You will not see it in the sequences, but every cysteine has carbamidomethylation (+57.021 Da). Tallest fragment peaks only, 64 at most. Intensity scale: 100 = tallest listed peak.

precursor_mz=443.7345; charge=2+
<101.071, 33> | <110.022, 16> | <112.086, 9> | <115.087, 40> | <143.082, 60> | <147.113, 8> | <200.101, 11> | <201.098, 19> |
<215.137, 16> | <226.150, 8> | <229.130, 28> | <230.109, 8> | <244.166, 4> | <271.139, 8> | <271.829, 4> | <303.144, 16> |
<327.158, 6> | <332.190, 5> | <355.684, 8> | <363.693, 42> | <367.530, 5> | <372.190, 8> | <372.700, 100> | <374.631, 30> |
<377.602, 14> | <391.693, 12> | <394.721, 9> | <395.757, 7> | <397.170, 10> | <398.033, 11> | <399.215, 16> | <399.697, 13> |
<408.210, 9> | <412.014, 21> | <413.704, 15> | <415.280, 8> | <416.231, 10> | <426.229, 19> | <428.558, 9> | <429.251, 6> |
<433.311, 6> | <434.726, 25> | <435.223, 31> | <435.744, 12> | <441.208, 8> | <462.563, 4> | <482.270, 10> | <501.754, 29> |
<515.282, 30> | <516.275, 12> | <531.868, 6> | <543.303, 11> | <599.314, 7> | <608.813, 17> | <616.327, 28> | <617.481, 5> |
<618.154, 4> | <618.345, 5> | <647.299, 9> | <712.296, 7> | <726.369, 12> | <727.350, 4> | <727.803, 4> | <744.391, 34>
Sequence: AAQTSPSPK
Confidence: firm, 98%
Modified residues: none; Theoretical neutral mass: 885.4556 Da; Intensity explained: 53%; Bond coverage: 6 of 8; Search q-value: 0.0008; Protein match: ATP synthase F(1) complex subunit beta, mitochondrial (ATP5F1B, P06576); Precursor neutral mass: 885.454 Da; Peptide ends: one end was not made by the enzyme
Annotation: y1+ +K 147.113; y2+ +P 244.166; y5+ +SPS 515.282; y6+ +T 616.327; y7+ +Q 744.391; y7++ 372.700; y8++ +A 408.210; b2+ +AA 143.082; b3+ +Q 271.139; b4+ +T 372.190; y6-NH3+ 599.314; y7-H2O+ 726.369; y7-NH3+ 727.350; y7-H2O++ 363.693; y8-H2O++ 399.215; y8-NH3++ 399.697; b5-H2O+ 441.208; a2+ 115.087; precursor-H2O++ 434.726; precursor-NH3++ 435.223; int AQ 200.101; immonium Q 101.071

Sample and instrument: The sample derives from Homo sapiens. Experimental condition: strain: HepaRG; material: differentiated HepaRG cells; genotype: vector control. The protease used was trypsin. Instrument = 6550 iFunnel Q-TOF LC/MS.